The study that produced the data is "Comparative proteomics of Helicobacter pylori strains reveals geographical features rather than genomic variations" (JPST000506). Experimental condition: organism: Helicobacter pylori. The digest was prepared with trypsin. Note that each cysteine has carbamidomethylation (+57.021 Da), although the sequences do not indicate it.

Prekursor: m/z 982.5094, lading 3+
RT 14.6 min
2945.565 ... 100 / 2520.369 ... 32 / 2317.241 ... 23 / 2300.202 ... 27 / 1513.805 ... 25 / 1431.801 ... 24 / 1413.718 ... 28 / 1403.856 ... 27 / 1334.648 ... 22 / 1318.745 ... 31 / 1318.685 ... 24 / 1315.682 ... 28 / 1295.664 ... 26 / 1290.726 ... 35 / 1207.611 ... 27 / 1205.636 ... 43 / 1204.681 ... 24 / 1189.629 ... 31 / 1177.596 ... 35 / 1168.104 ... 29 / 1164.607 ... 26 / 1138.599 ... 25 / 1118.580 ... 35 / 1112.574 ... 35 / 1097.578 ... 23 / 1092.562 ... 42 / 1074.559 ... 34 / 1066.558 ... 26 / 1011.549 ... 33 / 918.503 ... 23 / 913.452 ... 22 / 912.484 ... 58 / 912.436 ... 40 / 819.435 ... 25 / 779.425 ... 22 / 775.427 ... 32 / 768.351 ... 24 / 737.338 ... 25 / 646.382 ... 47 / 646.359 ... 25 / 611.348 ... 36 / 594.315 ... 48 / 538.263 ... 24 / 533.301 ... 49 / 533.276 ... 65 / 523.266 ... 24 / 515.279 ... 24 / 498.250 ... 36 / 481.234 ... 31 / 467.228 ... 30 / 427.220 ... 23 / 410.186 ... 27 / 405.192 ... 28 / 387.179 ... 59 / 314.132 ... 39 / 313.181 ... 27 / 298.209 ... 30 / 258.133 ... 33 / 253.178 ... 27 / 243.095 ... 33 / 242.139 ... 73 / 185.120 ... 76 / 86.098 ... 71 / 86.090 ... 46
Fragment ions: no assignments
What it could be: unidentified